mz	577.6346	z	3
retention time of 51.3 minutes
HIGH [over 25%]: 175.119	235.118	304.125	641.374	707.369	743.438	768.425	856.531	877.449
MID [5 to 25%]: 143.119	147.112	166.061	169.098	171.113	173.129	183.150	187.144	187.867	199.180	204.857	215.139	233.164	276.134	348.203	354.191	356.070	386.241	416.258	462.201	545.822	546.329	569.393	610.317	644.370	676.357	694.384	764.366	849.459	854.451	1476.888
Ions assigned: y1 (147.112), y5 (610.317), y6 (707.369), y6++ (354.191), b8 (764.366), b9 (877.449), a9 (849.459)
Putative peptide: GEVHGQVGLFPSNYVK
Match probability: 90%
Modified residues: none | Calculated monoisotopic mass: 1729.8788 Da | Error: +1.8 ppm | Share of listed intensity explained: 21% | Bonds covered: 5 of 15 | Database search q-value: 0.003 | Protein: Intersectin-1 (ITSN1, A0A3Q1LQU1) | Stretches of unproven order: G1-G8, S12-V15

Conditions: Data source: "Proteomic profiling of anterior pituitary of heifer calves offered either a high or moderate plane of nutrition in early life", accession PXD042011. Organism of origin: Bos taurus. Sample conditions: material: anterior pituitary; time: 21 weeks of age. Protease for the digest: trypsin. Recorded with HCD fragmentation (instrument: Q Exactive HF).